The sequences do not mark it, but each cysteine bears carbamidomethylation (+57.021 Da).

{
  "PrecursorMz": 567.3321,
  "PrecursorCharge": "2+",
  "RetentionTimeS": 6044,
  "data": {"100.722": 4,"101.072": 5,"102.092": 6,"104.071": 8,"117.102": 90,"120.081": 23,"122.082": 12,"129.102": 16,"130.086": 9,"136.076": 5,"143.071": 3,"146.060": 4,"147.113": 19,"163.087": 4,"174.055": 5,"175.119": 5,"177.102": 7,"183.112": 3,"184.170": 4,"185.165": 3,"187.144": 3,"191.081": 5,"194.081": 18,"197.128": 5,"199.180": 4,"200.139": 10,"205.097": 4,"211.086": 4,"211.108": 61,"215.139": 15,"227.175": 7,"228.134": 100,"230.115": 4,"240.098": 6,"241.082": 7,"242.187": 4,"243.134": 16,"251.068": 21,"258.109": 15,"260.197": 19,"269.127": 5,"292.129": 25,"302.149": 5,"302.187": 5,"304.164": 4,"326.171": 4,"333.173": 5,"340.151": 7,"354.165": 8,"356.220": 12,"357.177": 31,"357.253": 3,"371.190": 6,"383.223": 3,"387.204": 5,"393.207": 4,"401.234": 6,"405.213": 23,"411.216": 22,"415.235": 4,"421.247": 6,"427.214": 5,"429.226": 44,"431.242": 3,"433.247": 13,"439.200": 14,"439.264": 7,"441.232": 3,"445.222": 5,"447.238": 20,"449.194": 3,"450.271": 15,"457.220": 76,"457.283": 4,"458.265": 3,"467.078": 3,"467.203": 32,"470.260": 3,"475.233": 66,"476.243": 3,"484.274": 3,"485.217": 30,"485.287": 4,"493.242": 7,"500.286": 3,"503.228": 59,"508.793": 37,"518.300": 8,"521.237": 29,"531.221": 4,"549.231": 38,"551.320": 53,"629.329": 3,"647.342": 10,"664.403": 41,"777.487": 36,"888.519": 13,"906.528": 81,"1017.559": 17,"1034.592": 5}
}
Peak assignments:
147.11: y1 +K
260.20: y2 +L
450.27: y3 +W(+3.99)
551.32: y4 +T
664.40: y5 +I
777.49: y6 +I
906.53: y7 +E
1034.59: y8 +Q
228.13: b2 +VQ
357.18: b3 +E
470.26: b4 +I
129.10: y1-H2O
130.09: y1-NH3
242.19: y2-H2O
433.25: y3-NH3
888.52: y7-H2O
1017.56: y8-NH3
508.79: y8-H2O 2+
211.11: b2-NH3
340.15: b3-NH3
200.14: a2
356.22: EII internal
371.19: QEI internal
387.20: ITW(+3.99)-H2O internal
405.21: ITW(+3.99) internal
484.27: QEII internal
518.30: IITW(+3.99) internal
101.07: Imm-Q
Candidates: {"VQEIITW(+3.99)LK": 0.90}
Theoretical neutral mass: 1132.6492 Da
Error: +0.4 ppm
Share of listed intensity explained: 42%
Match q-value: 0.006
From protein: 5'-3' exoribonuclease 1 (XRN1, Q8IZH2)
Location: 1027-1035
Neutral mass: 1132.650 Da

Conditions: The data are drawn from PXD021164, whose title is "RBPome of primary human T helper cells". The sample is from Homo sapiens. Sample conditions: material: induced regulatory CD4+ T cells; treatment: UV crosslinking; extract: oligo-dT RNA interactome capture eluate, RNase treated. Digestion: trypsin. Which instrument and fragmentation? Q Exactive HF and HCD.